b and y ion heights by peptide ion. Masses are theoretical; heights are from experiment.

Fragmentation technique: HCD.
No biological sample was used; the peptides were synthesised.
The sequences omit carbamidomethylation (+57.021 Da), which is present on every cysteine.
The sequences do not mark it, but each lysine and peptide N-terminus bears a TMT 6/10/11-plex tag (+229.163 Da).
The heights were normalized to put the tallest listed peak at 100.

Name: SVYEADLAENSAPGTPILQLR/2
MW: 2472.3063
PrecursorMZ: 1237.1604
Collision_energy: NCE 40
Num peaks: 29
175.119 36 y1
288.203 8 y2
317.202 77 b1
416.271 61 b2
529.346 8 y4
579.334 40 b3
642.430 1 y5
708.377 55 b4
739.482 26 y6
779.414 17 b5
840.530 3 y7
894.441 100 b6
897.552 3 y8
994.604 39 y9
1007.525 26 b7
1065.641 12 y10
1078.562 19 b8
1152.674 12 y11
1207.604 13 b9
1266.716 17 y12
1321.647 6 b10
1395.759 10 y13
1408.679 6 b11
1466.796 12 y14
1479.716 4 b12
1579.880 20 y15
1694.907 5 y16
1765.944 6 y17
1894.987 2 y18

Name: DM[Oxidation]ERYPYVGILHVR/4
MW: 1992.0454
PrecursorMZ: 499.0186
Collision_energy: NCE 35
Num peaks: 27
175.119 34 y1
206.127 39 y3 2+
262.669 27 y4 2+
274.187 33 y2
319.211 5 y5 2+
345.197 13 b1
347.722 8 y6 2+
389.192 28 b4 2+
397.256 2 y7 2+
411.246 100 y3
470.723 74 b5 2+
492.233 2 b2
501.281 1 y12 3+
519.250 8 b6 2+
524.330 86 y4
527.314 2 y9 2+
600.781 81 b7 2+
621.275 2 b3
637.414 10 y5
650.316 10 b8 2+
678.826 85 b9 2+
694.436 48 y6
735.368 15 b10 2+
791.910 3 b11 2+
793.504 7 y7
956.568 1 y8
1356.646 2 b9

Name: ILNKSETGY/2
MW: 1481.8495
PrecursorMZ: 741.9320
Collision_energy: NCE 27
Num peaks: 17
182.081 3 y1
239.103 3 y2
340.150 2 y3
343.254 58 b1
456.338 26 b2
464.323 25 b4 2+
507.839 17 b5 2+
570.381 12 b3
572.361 100 b6 2+
622.884 64 b7 2+
651.395 46 b8 2+
913.483 17 y6
927.639 4 b4
1014.671 2 b5
1027.526 39 y7
1140.610 75 y8
1143.714 5 b6

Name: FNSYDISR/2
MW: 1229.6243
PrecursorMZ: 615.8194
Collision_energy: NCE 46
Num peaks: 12
175.119 100 y1
262.151 21 y2
375.235 80 y3
377.239 32 b1
490.262 8 y4
491.282 39 b2
578.314 46 b3
653.325 4 y5
740.357 6 y6
741.377 10 b4
854.400 5 y7
856.404 49 b5

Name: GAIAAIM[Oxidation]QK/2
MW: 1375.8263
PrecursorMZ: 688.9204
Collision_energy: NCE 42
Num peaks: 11
287.192 30 b1
358.229 90 b2
376.276 38 y1
471.313 71 b3
504.334 27 y2
542.350 86 b4
613.387 100 b5
651.370 3 y3
726.471 37 b6
764.454 1 y4
873.507 2 b7

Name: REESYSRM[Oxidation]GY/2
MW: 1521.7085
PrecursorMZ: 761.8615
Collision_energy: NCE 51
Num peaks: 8
182.081 100 y1
239.103 59 y2
386.271 81 b1
515.314 34 b2
644.357 50 b3
731.389 23 b4
894.452 34 b5
981.484 75 b6

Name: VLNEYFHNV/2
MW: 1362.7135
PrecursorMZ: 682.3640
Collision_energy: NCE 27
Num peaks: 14
232.129 10 y2
329.239 5 b1
369.188 41 y3
442.323 3 b2
516.257 7 y4
556.366 2 b3
566.803 90 b7 2+
623.825 100 b8 2+
679.320 4 y5
685.408 17 b4
848.472 22 b5
995.540 49 b6
1035.489 1 y8
1132.599 5 b7

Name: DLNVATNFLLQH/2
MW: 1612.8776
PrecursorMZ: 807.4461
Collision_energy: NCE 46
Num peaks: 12
156.077 87 y1
284.135 3 y2
345.197 36 b1
397.219 2 y3
458.281 23 b2
572.324 100 b3
671.393 59 b4
742.430 34 b5
843.477 17 b6
957.520 28 b7
1104.589 7 b8
1217.673 1 b9

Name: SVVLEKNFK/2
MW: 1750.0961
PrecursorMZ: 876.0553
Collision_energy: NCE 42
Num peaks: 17
317.202 100 b1
376.276 58 y1
416.271 98 b2
497.826 7 y4 2+
515.339 87 b3
523.344 26 y2
614.887 8 b7 2+
618.889 5 y6 2+
628.423 46 b4
637.387 36 y3
757.466 38 b5
994.645 22 y4
1114.724 14 b6
1123.688 14 y5
1228.767 12 b7
1236.772 20 y6
1335.840 9 y7

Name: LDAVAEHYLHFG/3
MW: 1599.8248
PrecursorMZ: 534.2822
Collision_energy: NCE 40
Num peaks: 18
223.108 34 y2
343.254 9 b1
360.167 26 y3
387.190 6 y6 2+
458.281 77 b2
473.251 5 y4
483.266 100 b7 2+
529.318 98 b3
564.798 31 b8 2+
621.340 4 b9 2+
628.387 57 b4
636.314 6 y5
699.424 42 b5
773.373 4 y6
828.466 92 b6
965.525 11 b7
1128.589 4 b8
1241.673 3 b9

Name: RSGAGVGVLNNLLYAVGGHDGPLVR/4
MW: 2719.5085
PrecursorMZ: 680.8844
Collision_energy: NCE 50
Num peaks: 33
175.119 35 y1
274.187 4 y2
329.695 7 b5 2+
379.230 7 b6 2+
386.271 5 b1
387.271 2 y3
397.219 5 y7 2+
407.740 68 b7 2+
454.241 2 y9 2+
457.274 87 b8 2+
484.324 6 y4
513.817 53 b9 2+
541.346 99 y5
570.838 100 b10 2+
601.362 3 b4
627.859 81 b11 2+
656.373 13 y6
658.383 8 b5
684.401 9 b12 2+
740.943 2 b13 2+
757.452 7 b6
793.432 3 y7
814.473 46 b7
850.453 3 y8
907.474 16 y9
913.542 29 b8
1006.543 6 y10
1026.626 8 b9
1077.580 6 y11
1140.669 7 b10
1240.643 5 y12
1254.712 7 b11
1353.727 1 y13

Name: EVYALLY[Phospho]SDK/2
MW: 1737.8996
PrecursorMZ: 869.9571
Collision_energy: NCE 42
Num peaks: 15
359.213 100 b1
376.276 67 y1
458.281 55 b2
491.303 9 y2
578.335 16 y3
621.345 47 b3
692.382 51 b4
805.466 28 b5
821.364 9 y4
918.550 9 b6
934.448 6 y5
1047.532 4 y6
1118.570 3 y7
1161.579 1 b7
1281.633 2 y8

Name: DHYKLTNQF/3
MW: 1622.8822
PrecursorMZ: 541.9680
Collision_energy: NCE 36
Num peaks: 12
166.086 29 y1
241.632 9 b2 2+
294.145 4 y2
323.163 11 b3 2+
345.197 28 b1
482.256 63 b2
501.792 100 b4 2+
558.334 36 b5 2+
608.858 16 b6 2+
645.319 8 b3
665.880 49 b7 2+
729.909 6 b8 2+